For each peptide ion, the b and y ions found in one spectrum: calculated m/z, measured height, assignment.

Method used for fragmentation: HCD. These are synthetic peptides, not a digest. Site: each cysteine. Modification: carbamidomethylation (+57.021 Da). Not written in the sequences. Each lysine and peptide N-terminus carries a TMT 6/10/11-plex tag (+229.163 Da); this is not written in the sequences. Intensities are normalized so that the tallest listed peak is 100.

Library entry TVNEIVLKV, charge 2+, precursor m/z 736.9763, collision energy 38
	331.218(99%) b1
	430.286(54%) b2
	475.344(71%) y2
	544.329(38%) b3
	588.428(75%) y3
	673.372(100%) b4
	678.437(69%) b8++
	786.456(79%) b5
	800.581(29%) y5
	885.524(67%) b6
	929.623(13%) y6
	998.608(37%) b7
	1043.666(28%) y7
	1142.735(17%) y8

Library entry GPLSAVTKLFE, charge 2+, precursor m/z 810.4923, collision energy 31
	287.192(38%) b1
	497.328(25%) b3
	584.361(25%) b4
	606.889(75%) b8++
	655.398(25%) b5
	663.431(100%) b9++
	736.966(88%) b10++
	754.466(25%) b6
	765.471(12%) y4
	866.518(25%) y5
	965.587(12%) y6
	1333.793(12%) y10

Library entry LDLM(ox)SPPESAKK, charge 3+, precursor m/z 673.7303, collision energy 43
	343.254(23%) b1
	367.270(3%) y2++
	376.276(27%) y1
	402.789(7%) y3++
	446.305(17%) y4++
	458.281(100%) b2
	510.826(3%) y5++
	559.353(24%) y6++
	571.365(33%) b3
	607.879(54%) y7++
	651.395(10%) y8++
	718.401(5%) b4
	733.534(6%) y2
	804.571(4%) y3
	805.433(3%) b5
	891.603(7%) y4
	1020.645(3%) y5
	1117.698(11%) y6
	1214.751(8%) y7
	1301.783(2%) y8

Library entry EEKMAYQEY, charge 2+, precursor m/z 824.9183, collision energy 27
	182.081(3%) y1
	359.213(5%) b1
	439.182(2%) y3
	488.255(6%) b2
	488.781(8%) b4++
	524.299(22%) b5++
	605.831(30%) b6++
	669.860(70%) b7++
	734.381(100%) b8++
	845.513(4%) b3
	976.554(5%) b4
	1047.591(9%) b5
	1161.581(6%) y7
	1210.654(10%) b6
	1290.624(5%) y8
	1338.713(3%) b7

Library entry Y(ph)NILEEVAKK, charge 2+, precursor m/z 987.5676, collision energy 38
	376.276(100%) y1
	473.200(57%) b1
	516.845(9%) y5++
	581.366(8%) y6++
	587.243(90%) b2
	637.908(12%) y7++
	694.450(6%) y8++
	700.327(74%) b3
	733.534(48%) y2
	751.471(13%) y9++
	799.933(21%) b9++
	804.571(68%) y3
	813.411(46%) b4
	903.639(41%) y4
	942.453(46%) b5
	1032.682(37%) y5
	1071.496(36%) b6
	1161.724(33%) y6
	1170.565(18%) b7
	1241.602(14%) b8
	1274.808(29%) y7
	1387.892(5%) y8
	1501.935(7%) y9
	1598.859(4%) b9

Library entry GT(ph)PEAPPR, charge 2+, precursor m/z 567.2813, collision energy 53
	175.119(100%) y1
	272.172(30%) y2
	287.192(60%) b1
	369.224(55%) y3
	440.262(75%) y4
	468.206(10%) b2
	666.357(20%) y6
	694.301(6%) b4

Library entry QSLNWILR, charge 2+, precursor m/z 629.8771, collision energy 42
	175.119(86%) y1
	288.203(12%) y2
	358.229(24%) b1
	401.287(7%) y3
	445.261(21%) b2
	558.345(21%) b3
	587.366(6%) y4
	672.388(100%) b4
	701.409(5%) y5
	814.493(10%) y6
	858.467(37%) b5
	901.525(17%) y7
	971.551(10%) b6

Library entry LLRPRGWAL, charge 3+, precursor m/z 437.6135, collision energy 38
	132.102(100%) y1
	203.139(33%) y2
	306.723(44%) b3++
	343.254(57%) b1
	428.251(11%) y7++
	433.300(9%) b5++
	456.338(33%) b2
	461.811(33%) b6++
	484.793(19%) y8++
	554.851(27%) b7++
	590.369(5%) b8++
	602.341(3%) y5
	612.439(3%) b3
	699.394(43%) y6
	709.492(1%) b4

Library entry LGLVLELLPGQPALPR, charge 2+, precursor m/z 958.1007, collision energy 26
	272.172(12%) y2
	343.254(18%) b1
	385.256(3%) y3
	400.276(7%) b2
	513.360(23%) b3
	553.346(20%) y5
	612.428(36%) b4
	681.404(2%) y6
	725.512(21%) b5
	738.426(4%) y7
	835.478(100%) y8
	854.555(31%) b6
	948.562(27%) y9
	967.639(35%) b7
	1061.647(23%) y10
	1080.723(88%) b8
	1190.689(22%) y11
	1303.773(27%) y12
	1362.856(13%) b11
	1402.842(18%) y13
	1530.946(2%) b13
	1572.947(13%) y15

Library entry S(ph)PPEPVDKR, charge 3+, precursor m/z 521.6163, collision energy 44
	175.119(26%) y1
	266.692(100%) y2++
	324.206(4%) y3++
	397.169(19%) b1
	422.266(41%) y5++
	486.787(2%) y6++
	532.377(16%) y2
	535.314(20%) y7++
	583.840(25%) y8++
	720.317(4%) b4
	843.525(8%) y5
	972.568(2%) y6
	1069.620(8%) y7

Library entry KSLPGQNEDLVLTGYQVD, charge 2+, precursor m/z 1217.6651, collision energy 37
	134.045(3%) y1
	361.172(1%) y3
	587.428(10%) b1
	674.460(10%) b2
	714.398(100%) b9++
	770.940(42%) b10++
	787.544(18%) b3
	820.475(19%) b11++
	877.017(4%) b12++
	941.618(1%) b5
	1069.677(2%) b6
	1183.720(2%) b7
	1312.763(1%) b8
	1427.789(5%) b9
	1540.874(2%) b10
	1639.942(1%) b11